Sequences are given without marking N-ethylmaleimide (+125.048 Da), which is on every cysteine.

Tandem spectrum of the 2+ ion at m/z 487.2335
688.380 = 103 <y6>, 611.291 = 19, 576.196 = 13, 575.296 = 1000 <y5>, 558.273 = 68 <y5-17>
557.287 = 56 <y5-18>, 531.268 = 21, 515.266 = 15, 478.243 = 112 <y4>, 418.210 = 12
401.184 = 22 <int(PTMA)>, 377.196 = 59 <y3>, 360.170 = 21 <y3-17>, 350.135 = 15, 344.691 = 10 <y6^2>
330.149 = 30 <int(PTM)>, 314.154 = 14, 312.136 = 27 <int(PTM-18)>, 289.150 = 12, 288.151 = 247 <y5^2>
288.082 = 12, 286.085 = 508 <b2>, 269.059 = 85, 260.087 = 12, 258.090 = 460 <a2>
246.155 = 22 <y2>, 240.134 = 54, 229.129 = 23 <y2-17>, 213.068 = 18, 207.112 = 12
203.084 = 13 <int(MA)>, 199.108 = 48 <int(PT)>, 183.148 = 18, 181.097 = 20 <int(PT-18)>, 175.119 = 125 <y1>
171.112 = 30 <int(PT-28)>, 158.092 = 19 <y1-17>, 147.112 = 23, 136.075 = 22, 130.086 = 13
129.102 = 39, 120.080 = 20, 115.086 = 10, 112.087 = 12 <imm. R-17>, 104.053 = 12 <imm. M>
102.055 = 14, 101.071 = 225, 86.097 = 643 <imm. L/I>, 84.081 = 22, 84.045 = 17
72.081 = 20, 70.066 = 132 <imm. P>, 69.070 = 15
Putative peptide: GCIPTMAR, confident
Formula: C40H68N12O12S2 | Calculated mass: 972.4521 Da | Precursor error: +0.3 ppm | Intensity explained: 83% | Source protein: Mitochondrial 2-oxoglutarate/malate carrier protein (Slc25a11, P97700) | Observed mass: 972.452 Da | Residues whose order the peaks leave open: G1-C2

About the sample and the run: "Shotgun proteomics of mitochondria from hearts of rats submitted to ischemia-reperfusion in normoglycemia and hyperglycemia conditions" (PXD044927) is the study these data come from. The specimen is from Rattus norvegicus. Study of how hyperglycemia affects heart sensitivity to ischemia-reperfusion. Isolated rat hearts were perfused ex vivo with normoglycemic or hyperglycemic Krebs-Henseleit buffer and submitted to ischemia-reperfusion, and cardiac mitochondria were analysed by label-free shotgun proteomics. Experimental condition: material: cardiac mitochondria; treatment: ex vivo ischemia-reperfusion; medium: hyperglycemic Krebs-Henseleit buffer. The proteins were cleaved with trypsin. Measurements were performed with Q Exactive HF as the instrument.